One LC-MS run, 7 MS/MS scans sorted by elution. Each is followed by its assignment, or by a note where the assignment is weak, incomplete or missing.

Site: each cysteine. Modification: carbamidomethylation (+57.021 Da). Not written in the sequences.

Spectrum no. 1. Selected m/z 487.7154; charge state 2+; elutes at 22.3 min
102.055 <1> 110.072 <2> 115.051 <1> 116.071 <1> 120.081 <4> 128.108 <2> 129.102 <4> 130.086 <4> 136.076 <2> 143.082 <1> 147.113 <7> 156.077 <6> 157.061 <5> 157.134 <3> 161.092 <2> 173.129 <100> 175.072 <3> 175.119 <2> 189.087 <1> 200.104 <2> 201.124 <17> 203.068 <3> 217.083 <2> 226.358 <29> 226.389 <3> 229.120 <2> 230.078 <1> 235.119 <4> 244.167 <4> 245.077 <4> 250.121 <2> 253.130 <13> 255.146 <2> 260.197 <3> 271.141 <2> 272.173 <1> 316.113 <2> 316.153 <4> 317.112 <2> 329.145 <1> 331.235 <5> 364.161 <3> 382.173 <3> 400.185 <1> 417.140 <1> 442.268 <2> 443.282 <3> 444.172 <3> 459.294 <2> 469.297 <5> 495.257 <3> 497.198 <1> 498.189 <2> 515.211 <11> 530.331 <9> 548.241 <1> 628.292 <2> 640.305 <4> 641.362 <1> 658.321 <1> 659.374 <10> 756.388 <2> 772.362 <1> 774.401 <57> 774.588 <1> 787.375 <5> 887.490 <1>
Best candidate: SDNYIEPH
Estimated probability: 90%
Backbone bonds with an ion: 6 of 7
Protein: Protein FAM83B (FAM83B, Q5T0W9)
Location: 16-23
Organism: Homo sapiens
Cleavage: one end was not made by the enzyme
Labelled peaks: imm(E) at 102.06, imm(H) at 110.07, imm(Y) at 136.08, y1 at 156.08, a2 at 175.07, b2 at 203.07, y2-18 at 235.12, y2 at 253.13, b3 at 317.11, y3-18 at 364.16, y3 at 382.17, y4 at 495.26, y5-18 at 640.31, y5 at 658.32, y6 at 772.36

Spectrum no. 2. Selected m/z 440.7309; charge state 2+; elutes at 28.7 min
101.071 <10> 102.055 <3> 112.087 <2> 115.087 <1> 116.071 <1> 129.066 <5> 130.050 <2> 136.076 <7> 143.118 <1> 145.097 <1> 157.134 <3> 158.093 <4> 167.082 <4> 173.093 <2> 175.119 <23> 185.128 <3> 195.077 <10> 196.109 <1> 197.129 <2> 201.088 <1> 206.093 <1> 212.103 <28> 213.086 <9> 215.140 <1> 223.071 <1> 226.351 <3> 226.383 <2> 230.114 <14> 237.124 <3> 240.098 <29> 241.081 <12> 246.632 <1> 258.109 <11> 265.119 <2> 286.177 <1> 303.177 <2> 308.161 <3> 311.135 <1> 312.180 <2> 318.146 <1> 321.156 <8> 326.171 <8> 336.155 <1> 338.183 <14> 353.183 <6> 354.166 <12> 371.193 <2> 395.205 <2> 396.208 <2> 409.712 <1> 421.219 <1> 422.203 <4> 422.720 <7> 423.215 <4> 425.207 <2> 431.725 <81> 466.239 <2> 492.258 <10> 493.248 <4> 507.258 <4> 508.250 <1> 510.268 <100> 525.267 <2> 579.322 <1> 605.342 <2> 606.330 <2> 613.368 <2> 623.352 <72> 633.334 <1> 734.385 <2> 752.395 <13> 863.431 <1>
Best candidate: QEIATYR
Estimated probability: 99%
Backbone bonds with an ion: 5 of 6
Cleavage: one end was not made by the enzyme
Labelled peaks: a1 at 101.07, imm(E) at 102.06, imm(R-17) at 112.09, imm(Y) at 136.08, internal AT-28 at 145.10, internal IA-28 at 157.13, y1-17 at 158.09, internal AT at 173.09, y1 at 175.12, internal IA at 185.13, a2 at 230.11, internal TY-28 at 237.12, b2-18 at 240.10, b2-17 at 241.08, y4-18^2+ at 246.63, b2 at 258.11, internal TY at 265.12, internal IAT at 286.18, y5-18^2+ at 303.18, y5^2+ at 312.18, internal ATY-18 at 318.15, y2-17 at 321.16, internal ATY at 336.16, y2 at 338.18, b3-18 at 353.18, b3-17 at 354.17, b3 at 371.19, y3-18 at 421.22, y3-17 at 422.20, b4-17 at 425.21, precursor-18^2+ at 431.73, y4-18 at 492.26, y4 at 510.27, b5-18 at 525.27, y5-18 at 605.34, y5-17 at 606.33, y5 at 623.35, y6-18 at 734.39, y6 at 752.40

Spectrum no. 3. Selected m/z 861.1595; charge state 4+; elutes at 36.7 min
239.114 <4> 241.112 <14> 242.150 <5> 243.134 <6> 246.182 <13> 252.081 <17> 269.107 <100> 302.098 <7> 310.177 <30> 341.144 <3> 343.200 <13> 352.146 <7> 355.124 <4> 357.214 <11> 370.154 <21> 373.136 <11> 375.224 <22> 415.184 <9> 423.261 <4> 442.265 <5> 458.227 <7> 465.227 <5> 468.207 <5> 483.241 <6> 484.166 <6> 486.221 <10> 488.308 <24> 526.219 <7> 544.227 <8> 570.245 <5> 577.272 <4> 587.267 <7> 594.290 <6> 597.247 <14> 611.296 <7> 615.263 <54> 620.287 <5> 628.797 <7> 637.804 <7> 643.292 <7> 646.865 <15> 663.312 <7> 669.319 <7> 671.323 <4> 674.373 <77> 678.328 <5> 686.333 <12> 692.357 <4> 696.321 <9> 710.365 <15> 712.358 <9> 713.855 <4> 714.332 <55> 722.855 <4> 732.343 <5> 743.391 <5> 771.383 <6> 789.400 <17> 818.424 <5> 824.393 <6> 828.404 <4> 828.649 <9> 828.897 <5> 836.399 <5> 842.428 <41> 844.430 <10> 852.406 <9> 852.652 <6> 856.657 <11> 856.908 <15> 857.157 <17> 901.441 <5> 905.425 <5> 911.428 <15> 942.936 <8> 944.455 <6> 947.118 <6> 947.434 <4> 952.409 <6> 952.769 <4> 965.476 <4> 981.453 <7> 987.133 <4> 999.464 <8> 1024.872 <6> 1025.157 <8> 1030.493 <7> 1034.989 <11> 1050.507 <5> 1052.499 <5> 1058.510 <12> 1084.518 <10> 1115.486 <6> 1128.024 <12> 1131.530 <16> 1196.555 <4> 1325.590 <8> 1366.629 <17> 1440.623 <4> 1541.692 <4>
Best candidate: MHTLQVPENHSVALNQTTN(deam)GHTESNNYIYK
Estimated probability: 95%
Backbone bonds with an ion: 21 of 29
Protein: Protein FAM83B (FAM83B, Q5T0W9)
Location: 611-640
Organism: Homo sapiens
Labelled peaks: internal HT at 239.11, a2 at 241.11, internal LQ at 242.15, b2 at 269.11, y2 at 310.18, internal PEN at 341.14, internal TLQ at 343.20, b3-18 at 352.15, b3 at 370.15, y3 at 423.26, internal TLQV at 442.27, b4-18 at 465.23, b4 at 483.24, b10^2+ at 594.29, b5 at 611.30, b11-18^2+ at 628.80, b11^2+ at 637.80, y11^2+ at 663.31, b12-18^2+ at 678.33, b6-18 at 692.36, b6 at 710.37, b13-18^2+ at 713.86, b13-17^2+ at 714.33, b13^2+ at 722.86, b7-18 at 789.40, y29^4+ at 828.40, y29^4+ isotope at 828.65, y29^4+ 2nd isotope at 828.90, precursor-18^4+ at 856.66, precursor-17^4+ at 856.91, precursor-17^4+ isotope at 857.16, y7 at 901.44, y24^3+ at 911.43, y16^2+ at 942.94, y25^3+ at 944.46, b26^3+ at 952.77, y26^3+ at 987.13, y17^2+ at 999.46, y8 at 1030.49, y18^2+ at 1034.99, b9 at 1050.51, y28^3+ at 1058.51, y19^2+ at 1084.52, y20^2+ at 1128.02, y9 at 1131.53, y21^2+ at 1196.56, y11 at 1325.59, y24^2+ at 1366.63, y12 at 1440.62, y13 at 1541.69

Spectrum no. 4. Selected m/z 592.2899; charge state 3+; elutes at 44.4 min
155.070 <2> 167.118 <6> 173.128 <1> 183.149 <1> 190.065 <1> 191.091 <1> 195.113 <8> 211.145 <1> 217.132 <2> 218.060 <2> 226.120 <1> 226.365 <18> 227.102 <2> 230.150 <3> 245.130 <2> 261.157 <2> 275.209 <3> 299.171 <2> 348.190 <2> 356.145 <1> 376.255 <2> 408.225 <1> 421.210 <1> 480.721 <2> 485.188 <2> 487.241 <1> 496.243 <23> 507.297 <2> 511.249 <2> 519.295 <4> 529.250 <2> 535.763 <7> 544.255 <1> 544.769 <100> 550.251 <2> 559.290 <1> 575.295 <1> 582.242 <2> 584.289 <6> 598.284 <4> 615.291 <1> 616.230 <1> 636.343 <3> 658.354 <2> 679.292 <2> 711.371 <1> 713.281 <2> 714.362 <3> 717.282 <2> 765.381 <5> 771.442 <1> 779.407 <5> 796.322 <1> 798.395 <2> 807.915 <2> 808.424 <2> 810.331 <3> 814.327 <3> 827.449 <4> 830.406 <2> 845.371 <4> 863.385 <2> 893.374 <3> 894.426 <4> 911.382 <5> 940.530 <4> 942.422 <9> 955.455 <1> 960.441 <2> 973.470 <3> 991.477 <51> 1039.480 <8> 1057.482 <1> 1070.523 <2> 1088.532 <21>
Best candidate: CGPVRPYFSLSYSGGK
Estimated probability: 90%
Backbone bonds with an ion: 9 of 15
Protein: Zinc finger protein RFP (TRIM27, P14373)
Location: 467-482
Organism: Homo sapiens
Cleavage: one end was not made by the enzyme
Labelled peaks: a2 at 190.07, b2 at 218.06, y3 at 261.16, y4 at 348.19, b8-17^2+ at 480.72, y5 at 511.25, y6 at 598.28, y7 at 711.37, y14^2+ at 779.41, y8 at 798.40, y15^2+ at 807.92, y15^2+ isotope at 808.42, b7 at 830.41, b8-17 at 960.44

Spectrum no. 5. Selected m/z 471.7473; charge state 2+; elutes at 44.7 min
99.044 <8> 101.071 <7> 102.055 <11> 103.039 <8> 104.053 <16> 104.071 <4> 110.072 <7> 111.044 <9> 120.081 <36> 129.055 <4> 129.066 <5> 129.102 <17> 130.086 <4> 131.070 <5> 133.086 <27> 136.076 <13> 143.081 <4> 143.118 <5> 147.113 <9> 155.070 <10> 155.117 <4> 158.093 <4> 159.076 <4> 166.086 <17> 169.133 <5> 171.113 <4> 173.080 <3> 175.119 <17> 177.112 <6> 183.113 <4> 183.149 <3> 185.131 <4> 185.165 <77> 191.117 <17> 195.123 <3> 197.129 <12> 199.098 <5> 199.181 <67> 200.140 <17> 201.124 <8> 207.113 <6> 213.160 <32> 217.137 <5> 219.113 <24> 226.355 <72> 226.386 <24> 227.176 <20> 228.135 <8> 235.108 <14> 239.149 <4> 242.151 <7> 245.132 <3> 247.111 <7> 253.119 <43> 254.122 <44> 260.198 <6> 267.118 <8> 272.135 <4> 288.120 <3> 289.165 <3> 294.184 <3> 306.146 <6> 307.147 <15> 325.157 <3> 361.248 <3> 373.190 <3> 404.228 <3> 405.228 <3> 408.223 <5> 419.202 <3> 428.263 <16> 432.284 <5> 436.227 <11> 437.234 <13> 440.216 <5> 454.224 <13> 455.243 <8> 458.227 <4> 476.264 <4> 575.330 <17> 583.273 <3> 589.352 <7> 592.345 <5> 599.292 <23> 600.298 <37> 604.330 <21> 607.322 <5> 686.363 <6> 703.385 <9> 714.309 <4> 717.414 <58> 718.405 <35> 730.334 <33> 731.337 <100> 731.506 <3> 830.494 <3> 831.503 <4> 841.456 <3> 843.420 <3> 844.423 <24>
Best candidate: VLMYFNR
Estimated probability: 90%
Backbone bonds with an ion: 6 of 6
Protein: Casein kinase I isoform alpha (CSNK1A1, P48729)
Location: 210-216
Organism: Homo sapiens
Cleavage: one end was not made by the enzyme
Labelled peaks: imm(M) at 104.05, imm(F) at 120.08, imm(Y) at 136.08, y1-17 at 158.09, y1 at 175.12, a2 at 185.17, b2 at 213.16, y2-17 at 272.14, y2 at 289.17, y3-17 at 419.20, y3 at 436.23, y4 at 599.29, y5 at 730.33, y6 at 843.42

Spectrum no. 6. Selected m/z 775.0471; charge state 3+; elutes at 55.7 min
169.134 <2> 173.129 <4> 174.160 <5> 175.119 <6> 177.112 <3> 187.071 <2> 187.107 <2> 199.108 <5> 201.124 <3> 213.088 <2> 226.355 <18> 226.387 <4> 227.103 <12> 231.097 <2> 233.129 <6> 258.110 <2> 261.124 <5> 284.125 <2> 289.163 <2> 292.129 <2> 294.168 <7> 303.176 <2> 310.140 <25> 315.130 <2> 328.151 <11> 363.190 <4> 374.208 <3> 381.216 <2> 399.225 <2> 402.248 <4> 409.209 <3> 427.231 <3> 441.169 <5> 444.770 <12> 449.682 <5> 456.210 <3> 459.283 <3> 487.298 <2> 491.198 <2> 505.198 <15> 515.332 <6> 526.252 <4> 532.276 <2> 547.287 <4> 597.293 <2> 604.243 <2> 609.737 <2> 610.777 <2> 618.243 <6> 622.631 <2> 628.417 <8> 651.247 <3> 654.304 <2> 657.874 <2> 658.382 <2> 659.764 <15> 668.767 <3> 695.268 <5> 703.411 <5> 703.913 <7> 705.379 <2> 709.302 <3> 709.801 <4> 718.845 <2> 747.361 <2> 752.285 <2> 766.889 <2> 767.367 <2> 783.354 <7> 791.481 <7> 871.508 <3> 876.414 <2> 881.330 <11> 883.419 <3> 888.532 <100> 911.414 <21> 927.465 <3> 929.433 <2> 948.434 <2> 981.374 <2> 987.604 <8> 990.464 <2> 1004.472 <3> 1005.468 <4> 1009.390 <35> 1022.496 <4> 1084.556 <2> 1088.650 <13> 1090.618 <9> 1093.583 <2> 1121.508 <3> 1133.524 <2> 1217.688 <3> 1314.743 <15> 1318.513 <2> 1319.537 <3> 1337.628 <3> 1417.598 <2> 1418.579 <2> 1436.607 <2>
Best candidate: RHS(ph)YAGEQPETVPYLLLNR
Estimated probability: 98%
Backbone bonds with an ion: 15 of 18
Protein: Protein FAM83B (FAM83B, Q5T0W9)
Location: 386-404
Organism: Homo sapiens
Labelled peaks: internal TV-28 at 173.13, y1 at 175.12, internal GE at 187.07, internal PE-28 at 199.11, internal TV at 201.12, internal ET-18 at 213.09, internal PE at 227.10, internal ET at 231.10, internal PY-28 at 233.13, internal EQ at 258.11, internal PY at 261.12, y2 at 289.16, internal YAG at 292.13, b2 at 294.17, internal PET-18 at 310.14, internal GEQ at 315.13, internal PET at 328.15, b3-98 at 363.19, internal PYL at 374.21, y3 at 402.25, b7^2+ at 441.17, y7^2+ at 444.77, b8-98^2+ at 456.21, b8^2+ at 505.20, y4 at 515.33, b4-98 at 526.25, b5-98 at 597.29, b10-17^2+ at 609.74, b10^2+ at 618.24, y5 at 628.42, y11^2+ at 657.87, y11^2+ isotope at 658.38, b11-18^2+ at 659.76, b11^2+ at 668.77, b5 at 695.27, b12-18^2+ at 709.30, b12-18^2+ isotope at 709.80, b6 at 752.29, b7-98 at 783.35, y6 at 791.48, y7-17 at 871.51, b7 at 881.33, y7 at 888.53, b8-98 at 911.41, y8 at 987.60, b8 at 1009.39, y9 at 1088.65, y10 at 1217.69, y11 at 1314.74, b11-18 at 1318.51, b12-98 at 1337.63, b12-18 at 1417.60, b12-17 at 1418.58

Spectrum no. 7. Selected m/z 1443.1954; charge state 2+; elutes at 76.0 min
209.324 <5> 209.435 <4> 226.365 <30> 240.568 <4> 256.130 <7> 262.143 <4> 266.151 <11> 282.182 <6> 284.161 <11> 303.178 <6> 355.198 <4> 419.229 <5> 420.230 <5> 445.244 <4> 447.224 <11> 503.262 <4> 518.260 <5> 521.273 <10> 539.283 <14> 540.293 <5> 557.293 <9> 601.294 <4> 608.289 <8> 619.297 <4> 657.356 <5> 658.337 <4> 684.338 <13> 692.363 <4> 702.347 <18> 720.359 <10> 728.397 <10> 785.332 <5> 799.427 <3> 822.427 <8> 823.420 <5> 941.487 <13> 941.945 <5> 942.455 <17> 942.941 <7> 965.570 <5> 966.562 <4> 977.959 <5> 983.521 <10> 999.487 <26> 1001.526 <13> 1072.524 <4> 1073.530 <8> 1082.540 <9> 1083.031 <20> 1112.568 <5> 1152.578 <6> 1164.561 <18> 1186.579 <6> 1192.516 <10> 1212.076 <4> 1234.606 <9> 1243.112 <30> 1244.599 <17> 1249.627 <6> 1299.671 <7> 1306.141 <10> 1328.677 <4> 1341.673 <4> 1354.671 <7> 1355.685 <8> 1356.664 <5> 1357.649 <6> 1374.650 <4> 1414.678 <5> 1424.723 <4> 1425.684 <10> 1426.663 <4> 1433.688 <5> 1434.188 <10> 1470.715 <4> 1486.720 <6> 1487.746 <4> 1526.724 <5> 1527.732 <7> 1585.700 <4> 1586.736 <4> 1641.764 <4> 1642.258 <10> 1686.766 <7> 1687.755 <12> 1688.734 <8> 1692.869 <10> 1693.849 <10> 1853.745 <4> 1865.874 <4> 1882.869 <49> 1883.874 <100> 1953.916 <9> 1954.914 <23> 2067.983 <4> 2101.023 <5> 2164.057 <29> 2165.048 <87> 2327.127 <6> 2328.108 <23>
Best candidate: unassigned

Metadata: Sample from Homo sapiens. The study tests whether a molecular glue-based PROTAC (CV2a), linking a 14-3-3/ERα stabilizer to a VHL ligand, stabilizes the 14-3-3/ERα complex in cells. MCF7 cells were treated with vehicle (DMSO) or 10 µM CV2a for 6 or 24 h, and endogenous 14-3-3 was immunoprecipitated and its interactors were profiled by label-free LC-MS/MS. Enzyme used for proteolysis: trypsin. MS instrument: Orbitrap Exploris 480 | fragmentation: HCD.